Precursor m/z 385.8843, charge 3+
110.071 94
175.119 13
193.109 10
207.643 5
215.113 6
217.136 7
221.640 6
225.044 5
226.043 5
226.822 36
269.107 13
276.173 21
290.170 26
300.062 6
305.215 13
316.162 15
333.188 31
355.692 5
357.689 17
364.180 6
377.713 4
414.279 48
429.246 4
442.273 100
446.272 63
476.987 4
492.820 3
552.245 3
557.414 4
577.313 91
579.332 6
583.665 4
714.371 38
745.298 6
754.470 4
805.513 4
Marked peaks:
110.071  immonium H
175.119  y1
193.109  y5(3+)
215.113  y2-NH3
221.640  b1(2+)
269.107  internal HM
290.170  b2(2+)
305.215  tag ion
316.162  y3-NH3
333.188  y3
355.692  b3(2+)
357.689  y6(2+)
414.279  a1
429.246  y4-NH3
442.273  b1
446.272  y4
577.313  y5
579.332  b2
714.371  y6
Suggested sequence: [+304.2071]-HHMITGR
Chance of being right: 99%
Elemental formula: C43[13C]7H83N15[15N]2O12S
Calculated monoisotopic mass: 1154.6303 Da
Neutral mass: 1154.631 Da
Order not shown by the fragments: T5-G6

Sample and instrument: Protease used: trypsin. These spectra were measured on Orbitrap Fusion Lumos.